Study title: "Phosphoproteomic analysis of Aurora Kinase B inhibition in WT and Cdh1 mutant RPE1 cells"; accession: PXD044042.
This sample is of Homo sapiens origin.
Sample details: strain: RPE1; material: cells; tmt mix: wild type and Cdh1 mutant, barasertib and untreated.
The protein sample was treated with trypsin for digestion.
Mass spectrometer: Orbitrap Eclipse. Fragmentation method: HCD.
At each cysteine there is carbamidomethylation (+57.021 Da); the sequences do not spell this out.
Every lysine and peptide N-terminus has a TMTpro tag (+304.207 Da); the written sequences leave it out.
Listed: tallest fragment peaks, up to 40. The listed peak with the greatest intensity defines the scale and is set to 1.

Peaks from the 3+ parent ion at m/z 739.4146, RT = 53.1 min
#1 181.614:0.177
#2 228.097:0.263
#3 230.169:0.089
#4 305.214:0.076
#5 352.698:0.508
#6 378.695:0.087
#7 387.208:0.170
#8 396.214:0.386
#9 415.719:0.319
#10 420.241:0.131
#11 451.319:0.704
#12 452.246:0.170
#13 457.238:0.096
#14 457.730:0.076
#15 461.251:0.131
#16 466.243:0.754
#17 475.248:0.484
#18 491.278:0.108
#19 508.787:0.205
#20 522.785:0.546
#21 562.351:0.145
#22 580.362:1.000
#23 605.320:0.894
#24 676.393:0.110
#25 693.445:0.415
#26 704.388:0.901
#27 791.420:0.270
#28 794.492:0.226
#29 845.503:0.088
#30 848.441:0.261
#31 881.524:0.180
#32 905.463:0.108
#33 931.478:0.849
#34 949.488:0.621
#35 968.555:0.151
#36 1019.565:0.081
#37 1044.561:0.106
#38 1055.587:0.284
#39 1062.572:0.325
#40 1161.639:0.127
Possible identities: {"DANVSGTLVSSSTLEK": "99%"}
Modifications: only the fixed ones | Molecular formula: C82[13C]14H164N20[15N]4O34 | Explained intensity: 62% | Bond coverage: 15 of 15 | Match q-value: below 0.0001 | Taxon: Homo sapiens | Measured neutral mass: 2215.222 Da
Peak labels: tag ion = 305.214 | b1 = 420.241 | y1 = 451.319 | b2 = 491.278 | y2-18 = 562.351 | y2 = 580.362 | b3 = 605.320 | a4 = 676.393 | y3 = 693.445 | b4 = 704.388 | b5 = 791.420 | y4 = 794.492 | b6 = 848.441 | y5 = 881.524 | b7-18 = 931.478 | b7 = 949.488 | y6 = 968.555 | b8-18 = 1044.561 | y7 = 1055.587 | b8 = 1062.572 | b9 = 1161.639